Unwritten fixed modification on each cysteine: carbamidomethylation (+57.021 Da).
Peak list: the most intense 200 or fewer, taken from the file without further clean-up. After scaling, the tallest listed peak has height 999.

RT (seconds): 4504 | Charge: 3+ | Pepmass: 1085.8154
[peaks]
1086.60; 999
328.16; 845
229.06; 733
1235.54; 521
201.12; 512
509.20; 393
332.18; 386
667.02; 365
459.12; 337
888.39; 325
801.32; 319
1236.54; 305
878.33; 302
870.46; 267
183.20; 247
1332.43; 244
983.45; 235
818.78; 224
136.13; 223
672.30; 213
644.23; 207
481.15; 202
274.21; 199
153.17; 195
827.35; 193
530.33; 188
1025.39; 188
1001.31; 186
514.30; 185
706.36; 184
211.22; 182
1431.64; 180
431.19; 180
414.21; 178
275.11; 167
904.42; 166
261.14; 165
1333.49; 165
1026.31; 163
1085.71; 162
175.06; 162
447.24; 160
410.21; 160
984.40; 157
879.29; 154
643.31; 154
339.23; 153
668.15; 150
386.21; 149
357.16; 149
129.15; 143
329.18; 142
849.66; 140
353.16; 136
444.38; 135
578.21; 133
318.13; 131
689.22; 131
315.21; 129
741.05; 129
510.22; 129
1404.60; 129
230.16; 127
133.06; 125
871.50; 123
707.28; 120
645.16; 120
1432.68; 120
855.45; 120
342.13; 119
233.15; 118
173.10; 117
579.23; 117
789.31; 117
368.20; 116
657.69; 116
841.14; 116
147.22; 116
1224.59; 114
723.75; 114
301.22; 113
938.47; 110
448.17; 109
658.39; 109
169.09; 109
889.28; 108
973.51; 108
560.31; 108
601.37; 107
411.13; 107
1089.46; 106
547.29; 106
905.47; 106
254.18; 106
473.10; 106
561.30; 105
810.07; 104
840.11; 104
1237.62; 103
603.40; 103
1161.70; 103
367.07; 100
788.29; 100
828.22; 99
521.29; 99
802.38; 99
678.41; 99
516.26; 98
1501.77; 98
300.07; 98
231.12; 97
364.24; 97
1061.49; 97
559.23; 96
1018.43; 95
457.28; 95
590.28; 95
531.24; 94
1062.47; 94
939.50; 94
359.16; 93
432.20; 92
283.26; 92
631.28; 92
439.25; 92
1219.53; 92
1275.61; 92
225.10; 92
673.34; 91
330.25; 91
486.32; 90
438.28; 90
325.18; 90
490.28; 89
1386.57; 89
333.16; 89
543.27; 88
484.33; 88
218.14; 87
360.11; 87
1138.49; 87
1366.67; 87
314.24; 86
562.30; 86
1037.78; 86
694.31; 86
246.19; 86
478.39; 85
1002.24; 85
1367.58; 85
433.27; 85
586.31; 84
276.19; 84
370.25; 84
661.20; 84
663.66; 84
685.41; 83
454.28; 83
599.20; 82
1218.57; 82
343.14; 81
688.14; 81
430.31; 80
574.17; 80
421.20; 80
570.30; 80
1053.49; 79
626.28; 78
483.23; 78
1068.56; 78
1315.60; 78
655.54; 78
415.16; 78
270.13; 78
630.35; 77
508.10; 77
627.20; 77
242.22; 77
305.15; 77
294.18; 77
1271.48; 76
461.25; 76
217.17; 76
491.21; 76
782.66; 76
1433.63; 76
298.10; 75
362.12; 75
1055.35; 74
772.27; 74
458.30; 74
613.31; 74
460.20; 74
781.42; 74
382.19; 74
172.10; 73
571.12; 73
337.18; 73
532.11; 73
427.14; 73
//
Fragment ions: 136.13: imm(Y); 201.12: y2-NH3; 218.14: y2; 332.18: y3; 353.16: b4; 410.21: b5; 447.24: y4; 509.20: b6; 510.22: b6 isotope; 578.21: y5; 667.02: b13++; 672.30: b7; 673.34: b7 isotope; 706.36: y6; 801.32: b8; 802.38: b8 isotope; 878.33: y8; 879.29: y8 isotope; 888.39: b9; 889.28: b9 isotope; 983.45: b10-H2O; 984.40: b10-H2O isotope; 1025.39: y9; 1138.49: y10; 1235.54: y11; 1236.54: y11 isotope; 1275.61: b12 or b24++; 1366.67: y12; 1367.58: y12 isotope; 1431.64: b14; 1432.68: b14 isotope
Proposed peptide: AGSHGVYESICNGVPMVMMPLFGDQMDNAK
Certainty: high
Could also be: nothing close
Modified residues: only the fixed ones | Formula: C138H215N37O44S5 | Calculated monoisotopic mass: 3254.4327 Da | Bond coverage: 18 of 29 | Order not shown by the fragments: A1-H4, I10-G13, P15-M18, G23-D24, A29-K30

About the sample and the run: organism=Homo sapiens. Sample conditions: run type: fraction series; strain: HCCLM3; material: cultured cells; health: hepatocellular carcinoma; medium: DMEM with 10% fetal bovine serum; extract: whole-cell lysate tryptic peptides, high-pH reversed-phase fractionated; fraction: 1. enzyme=trypsin. The spectra come from Q Exactive HF, and fragmentation was by HCD. The fragment scans are low resolution (about ±0.5 m/z).